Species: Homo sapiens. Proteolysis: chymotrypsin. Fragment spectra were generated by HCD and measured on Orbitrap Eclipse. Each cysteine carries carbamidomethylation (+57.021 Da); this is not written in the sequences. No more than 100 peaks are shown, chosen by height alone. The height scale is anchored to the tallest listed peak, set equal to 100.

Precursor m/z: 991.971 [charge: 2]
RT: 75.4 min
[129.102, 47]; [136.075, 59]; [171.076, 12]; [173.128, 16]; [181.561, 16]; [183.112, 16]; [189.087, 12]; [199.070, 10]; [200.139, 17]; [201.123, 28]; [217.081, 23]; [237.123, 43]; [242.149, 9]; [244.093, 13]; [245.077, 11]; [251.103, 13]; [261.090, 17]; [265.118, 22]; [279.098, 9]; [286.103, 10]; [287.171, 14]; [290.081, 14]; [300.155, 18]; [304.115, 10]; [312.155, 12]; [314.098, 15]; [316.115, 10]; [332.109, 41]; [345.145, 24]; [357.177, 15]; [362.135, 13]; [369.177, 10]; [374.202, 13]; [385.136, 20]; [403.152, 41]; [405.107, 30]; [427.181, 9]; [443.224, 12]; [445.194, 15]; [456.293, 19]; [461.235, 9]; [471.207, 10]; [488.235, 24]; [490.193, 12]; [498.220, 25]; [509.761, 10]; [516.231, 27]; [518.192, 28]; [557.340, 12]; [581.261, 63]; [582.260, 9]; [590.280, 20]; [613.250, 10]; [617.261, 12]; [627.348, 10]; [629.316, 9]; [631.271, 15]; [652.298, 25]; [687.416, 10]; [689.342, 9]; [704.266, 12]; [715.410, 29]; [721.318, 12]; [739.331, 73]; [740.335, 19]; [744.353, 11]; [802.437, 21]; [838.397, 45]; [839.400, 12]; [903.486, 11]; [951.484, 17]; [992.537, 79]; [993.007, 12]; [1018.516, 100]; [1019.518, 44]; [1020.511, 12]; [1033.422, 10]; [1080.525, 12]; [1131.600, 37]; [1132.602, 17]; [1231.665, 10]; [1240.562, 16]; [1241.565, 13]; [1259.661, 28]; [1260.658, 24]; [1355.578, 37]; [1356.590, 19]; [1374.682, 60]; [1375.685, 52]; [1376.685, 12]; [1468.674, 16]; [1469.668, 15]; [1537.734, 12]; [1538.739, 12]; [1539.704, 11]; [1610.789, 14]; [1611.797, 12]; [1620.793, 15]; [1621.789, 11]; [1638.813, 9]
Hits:
1. SRIVTSASTDLQDYTYY - confident
Molecular formula: C87H131N21O32
Calculated mass: 1981.9269 Da
Share of listed intensity explained: 31%
Backbone bonds with an ion: 10 of 16
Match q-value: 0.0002
Species: Homo sapiens
Precursor neutral mass: 1981.927 Da
Residues whose order the peaks leave open: S1-V4, S6-A7, Y14-T15
Fragment ions: 345.15 y_2, 456.29 b_4, 557.34 b_5, 715.41 b_7, 802.44 b_8, 903.49 b_9, 1018.52 b_10, 509.76 b_10++, 1131.60 b_11, 1259.66 b_12, 1374.68 b_13, 627.35 b_6-NH3, 1620.79 b_15-H2O, 687.42 a_7, 1231.67 a_12, 286.10 int(STD-H2O), 304.12 int(STD), 357.18 int(DLQ), 136.08 Y immonium, 1019.52 b_10 iso1, 1132.60 b_11 iso1, 1260.66 b_12 iso1, 1375.69 b_13 iso1, 1376.69 b_13 iso2, 1621.79 b_15-H2O iso1